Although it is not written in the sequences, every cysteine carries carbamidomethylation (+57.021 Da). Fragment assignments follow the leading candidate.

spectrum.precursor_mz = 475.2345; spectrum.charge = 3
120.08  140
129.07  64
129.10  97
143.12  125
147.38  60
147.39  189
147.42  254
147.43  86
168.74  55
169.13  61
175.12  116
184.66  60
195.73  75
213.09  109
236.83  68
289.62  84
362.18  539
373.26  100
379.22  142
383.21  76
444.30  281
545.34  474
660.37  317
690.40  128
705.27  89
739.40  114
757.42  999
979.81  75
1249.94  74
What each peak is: 175.12: y1, 373.26: y3, 444.30: y4, 545.34: y5, 660.37: y6, 757.42: y7, 379.22: y7(2+), 739.40: y7-H2O, 213.09: int(PD), 120.08: F immonium
Ranking:
1) FAEM(+15.99)TAPDTAVVR 99%
Modified residues: oxidation on M4; Elemental formula: C61H98N16O21S; Explained intensity: 55%; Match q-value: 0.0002; Measured neutral mass: 1422.682 Da

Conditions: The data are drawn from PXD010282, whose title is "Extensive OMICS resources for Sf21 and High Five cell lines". Organisms in this study: Spodoptera frugiperda and Trichoplusia ni. Experimental condition: strain: High Five; material: cells; extract: tryptic peptides, high pH reversed-phase prefractionated; method: MaxQuant Andromeda peak list, HCD FTMS. Digest: trypsin. Multiply charged fragments may be listed at their singly charged m/z, since the data were charge-deconvoluted.